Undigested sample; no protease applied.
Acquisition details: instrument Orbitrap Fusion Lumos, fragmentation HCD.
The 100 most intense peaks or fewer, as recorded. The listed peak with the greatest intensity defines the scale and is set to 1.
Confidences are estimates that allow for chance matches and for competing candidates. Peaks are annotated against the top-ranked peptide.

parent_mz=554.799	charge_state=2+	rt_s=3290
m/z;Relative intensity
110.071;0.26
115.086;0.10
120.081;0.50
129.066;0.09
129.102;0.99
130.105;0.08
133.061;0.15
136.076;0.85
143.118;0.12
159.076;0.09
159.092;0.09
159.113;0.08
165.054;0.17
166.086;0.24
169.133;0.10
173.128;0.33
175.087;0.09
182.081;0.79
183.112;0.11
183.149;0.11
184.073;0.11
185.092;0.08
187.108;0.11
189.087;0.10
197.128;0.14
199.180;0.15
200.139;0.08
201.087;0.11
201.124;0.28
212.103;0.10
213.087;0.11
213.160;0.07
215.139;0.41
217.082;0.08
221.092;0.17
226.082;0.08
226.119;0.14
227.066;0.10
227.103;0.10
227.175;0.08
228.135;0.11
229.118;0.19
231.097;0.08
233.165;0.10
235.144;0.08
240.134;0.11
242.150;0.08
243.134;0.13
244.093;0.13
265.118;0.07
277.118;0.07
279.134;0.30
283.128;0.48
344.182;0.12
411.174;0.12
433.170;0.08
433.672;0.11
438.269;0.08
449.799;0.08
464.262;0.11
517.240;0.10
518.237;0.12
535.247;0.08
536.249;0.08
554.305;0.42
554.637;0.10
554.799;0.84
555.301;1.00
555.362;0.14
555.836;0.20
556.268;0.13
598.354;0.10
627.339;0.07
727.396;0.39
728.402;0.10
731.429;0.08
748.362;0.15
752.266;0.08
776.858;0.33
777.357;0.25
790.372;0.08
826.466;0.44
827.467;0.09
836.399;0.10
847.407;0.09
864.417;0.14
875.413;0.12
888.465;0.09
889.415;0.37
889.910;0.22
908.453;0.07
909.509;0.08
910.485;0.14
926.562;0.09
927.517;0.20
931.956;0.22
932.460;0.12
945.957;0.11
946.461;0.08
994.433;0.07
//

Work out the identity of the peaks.
| m/z | ion |
|---|---|
| 182.081 | y1 +Y |
| 283.128 | y2 +T |
| 200.139 | b2 +KA |
| 598.354 | b6 |
| 727.396 | b7 +E |
| 826.466 | b8 +V |
| 927.517 | b9 +T |
| 464.262 | b9^2 |
| 265.118 | y2-H2O |
| 183.112 | b2-NH3 |
| 909.509 | b9-H2O |
| 910.485 | b9-NH3 |
| 554.799 | precursor^2 |
| 136.076 | Y immonium |
| 555.301 | precursor^2 13C |
| 728.402 | b7 13C |
| 827.467 | b8 13C |

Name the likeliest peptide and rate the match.
KALADVEVTY
How sure: high, 99%

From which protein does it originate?
Thimet oligopeptidase (THOP1, P52888), residues 66 to 75.